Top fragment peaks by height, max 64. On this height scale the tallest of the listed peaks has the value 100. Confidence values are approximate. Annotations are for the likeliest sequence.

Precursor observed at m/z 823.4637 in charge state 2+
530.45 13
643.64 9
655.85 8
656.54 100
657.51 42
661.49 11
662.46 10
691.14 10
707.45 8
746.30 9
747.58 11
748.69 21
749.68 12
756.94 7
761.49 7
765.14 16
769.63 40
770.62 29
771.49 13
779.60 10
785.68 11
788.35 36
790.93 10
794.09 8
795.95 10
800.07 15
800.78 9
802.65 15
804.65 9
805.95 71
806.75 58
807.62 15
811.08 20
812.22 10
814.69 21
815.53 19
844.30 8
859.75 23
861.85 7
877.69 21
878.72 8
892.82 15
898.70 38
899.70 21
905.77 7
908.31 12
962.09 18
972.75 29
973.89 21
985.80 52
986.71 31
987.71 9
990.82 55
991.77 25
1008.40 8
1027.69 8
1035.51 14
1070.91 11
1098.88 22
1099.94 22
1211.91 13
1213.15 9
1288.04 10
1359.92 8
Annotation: y6 = 656.54, y7 +L = 769.63, y8 +E = 898.70, y9 +S = 985.80, y10 +L = 1098.88, y11 +L = 1211.91, b6 = 661.49, b7 +S = 748.69, b8 +E = 877.69, b9 +L = 990.82, b12 +PEA = 1288.04, b5-H2O = 530.45, b6-H2O = 643.64, b8-H2O = 859.75, b9-H2O = 972.75, p-H2O 2+ = 814.69, y6 iso1 = 657.51, b7 iso1 = 749.68, b8 iso1 = 878.72, y8 iso1 = 899.70, b9-H2O iso1 = 973.89, y9 iso1 = 986.71, b9 iso1 = 991.77
Interpretation: SLAYLLSELPEAALR
Posterior probability: 99%
Modified residues: none | Mass error: +2.5 ppm | Intensity explained: 51% | Backbone bonds with an ion: 7 of 14 | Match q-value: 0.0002 | Protein: non-specific serine/threonine protein kinase (SELMODRAFT_103506, D8RWQ7) | Protein positions: 391-405 | Species: Selaginella moellendorffii | Measured neutral mass: 1644.913 Da

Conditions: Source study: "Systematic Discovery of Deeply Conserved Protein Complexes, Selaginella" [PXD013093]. The origin of the sample is Selaginella moellendorffii. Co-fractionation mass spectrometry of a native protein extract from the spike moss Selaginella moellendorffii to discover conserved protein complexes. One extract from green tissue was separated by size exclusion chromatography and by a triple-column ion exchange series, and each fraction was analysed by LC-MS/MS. Digestion enzyme: trypsin. Run on Orbitrap Fusion Lumos. Fragment tolerance: 0.5 m/z.